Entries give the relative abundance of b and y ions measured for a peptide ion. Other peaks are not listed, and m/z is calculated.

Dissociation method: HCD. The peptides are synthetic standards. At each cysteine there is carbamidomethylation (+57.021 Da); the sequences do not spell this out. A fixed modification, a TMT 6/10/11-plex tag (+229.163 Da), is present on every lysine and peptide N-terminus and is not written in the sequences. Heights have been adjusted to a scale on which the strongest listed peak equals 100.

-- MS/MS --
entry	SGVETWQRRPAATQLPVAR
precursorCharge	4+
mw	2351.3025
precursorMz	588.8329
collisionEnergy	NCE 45
# ProductMz	INTENSITY	Annotation
175.119	100.0	y1
221.642	12.0	y4++
246.156	14.0	y2
317.202	9.0	b1
345.224	18.0	y3
374.224	31.0	b2
442.277	96.0	y4
473.292	40.0	b3
512.301	2.0	y10++
523.621	3.0	b12+++
550.650	2.0	y14+++
555.361	20.0	y5
557.304	8.0	b13+++
587.314	7.0	b8++
599.990	25.0	b14+++
602.335	51.0	b4
660.369	6.0	y17+++
679.376	3.0	y18+++
683.420	12.0	y6
703.382	25.0	b5
784.468	9.0	y7
784.928	4.0	b12++
835.452	10.0	b13++
855.505	10.0	y8
889.462	6.0	b6
899.482	8.0	b14++
1017.520	4.0	b7
1023.595	24.0	y10
1173.621	3.0	b8

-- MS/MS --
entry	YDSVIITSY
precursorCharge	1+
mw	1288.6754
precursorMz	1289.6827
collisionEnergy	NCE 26
# ProductMz	INTENSITY	Annotation
393.234	5.0	b1
508.260	22.0	b2
595.292	13.0	b3
694.361	57.0	b4
807.445	100.0	b5
920.529	97.0	b6
1021.577	40.0	b7
1108.609	15.0	b8

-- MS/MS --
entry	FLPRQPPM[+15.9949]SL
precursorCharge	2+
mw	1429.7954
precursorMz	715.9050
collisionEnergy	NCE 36
# ProductMz	INTENSITY	Annotation
219.134	14.3	y2
377.239	85.7	b1
436.271	35.7	b5++
463.222	7.1	y4
484.798	14.3	b6++
490.323	100.0	b2
533.324	14.3	b7++
560.275	35.7	y5
606.842	7.1	b8++
743.477	28.6	b4
871.535	14.3	b5
941.487	14.3	y8
1212.676	35.7	b8

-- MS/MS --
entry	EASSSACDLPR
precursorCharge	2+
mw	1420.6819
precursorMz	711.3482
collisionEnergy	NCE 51
# ProductMz	INTENSITY	Annotation
175.119	100.0	y1
272.172	52.0	y2
359.213	65.0	b1
385.256	48.0	y3
430.250	35.0	b2
500.283	3.0	y4
517.282	31.0	b3
604.314	30.0	b4
660.313	2.0	y5
691.346	33.0	b5
762.383	9.0	b6
818.383	1.0	y7
905.415	1.0	y8
922.414	3.0	b7
992.447	1.0	y9
1037.441	6.0	b8
1063.484	2.0	y10

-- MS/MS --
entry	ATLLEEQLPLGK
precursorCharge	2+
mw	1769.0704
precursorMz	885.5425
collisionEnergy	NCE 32
# ProductMz	INTENSITY	Annotation
301.207	15.0	b1
376.276	10.0	y1
402.255	17.0	b2
433.297	21.0	y2
515.339	25.0	b3
546.381	3.0	y3
628.423	23.0	b4
643.434	100.0	y4
756.518	18.0	y5
757.466	23.0	b5
884.577	10.0	y6
1013.619	13.0	y7
1014.567	37.0	b7
1127.651	36.0	b8
1142.662	13.0	y8
1255.746	9.0	y9
1337.788	3.0	b10
1368.830	4.0	y10
1394.809	1.0	b11
1469.878	5.0	y11